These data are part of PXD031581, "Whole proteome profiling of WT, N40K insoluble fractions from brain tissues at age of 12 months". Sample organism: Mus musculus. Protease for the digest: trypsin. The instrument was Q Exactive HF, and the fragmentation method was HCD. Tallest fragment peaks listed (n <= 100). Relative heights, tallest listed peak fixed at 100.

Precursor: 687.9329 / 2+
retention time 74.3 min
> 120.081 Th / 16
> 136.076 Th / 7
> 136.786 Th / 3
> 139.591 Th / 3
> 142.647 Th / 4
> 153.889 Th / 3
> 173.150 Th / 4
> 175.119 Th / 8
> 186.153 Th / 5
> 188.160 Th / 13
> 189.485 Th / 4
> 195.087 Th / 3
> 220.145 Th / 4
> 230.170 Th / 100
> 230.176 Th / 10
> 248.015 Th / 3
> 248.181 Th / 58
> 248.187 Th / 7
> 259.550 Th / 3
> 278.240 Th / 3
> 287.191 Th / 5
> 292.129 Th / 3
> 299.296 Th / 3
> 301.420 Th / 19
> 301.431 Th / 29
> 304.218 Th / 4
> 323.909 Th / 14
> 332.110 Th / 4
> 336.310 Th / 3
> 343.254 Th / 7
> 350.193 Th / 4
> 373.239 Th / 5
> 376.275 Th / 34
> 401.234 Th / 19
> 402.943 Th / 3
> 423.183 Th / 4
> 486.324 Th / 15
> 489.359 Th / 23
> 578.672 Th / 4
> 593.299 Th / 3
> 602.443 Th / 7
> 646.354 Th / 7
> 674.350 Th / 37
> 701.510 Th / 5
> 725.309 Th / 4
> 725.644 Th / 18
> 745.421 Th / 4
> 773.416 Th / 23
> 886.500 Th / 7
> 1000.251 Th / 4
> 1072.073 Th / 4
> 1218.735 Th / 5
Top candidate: [TMT6plex]-GNLC[Carbamidomethyl]VILK[TMT6plex] - 0.99
Elemental formula: C56[13C]8H113N13[15N]2O15S; Calculated monoisotopic mass: 1373.8470 Da; Intensity explained: 49%; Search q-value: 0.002; Protein match: HEAT repeat-containing protein 5A (Heatr5a, Q5PRF0); Measured neutral mass: 1373.851 Da
Labelled peaks: 230.17 is whole tag; 287.19 is b1; 373.24 is a2; 376.28 is y1; 401.23 is b2; 486.32 is a3; 489.36 is y2; 602.44 is y3; 646.35 is a4; 674.35 is b4; 701.51 is y4; 745.42 is a5; 773.42 is b5; 886.50 is b6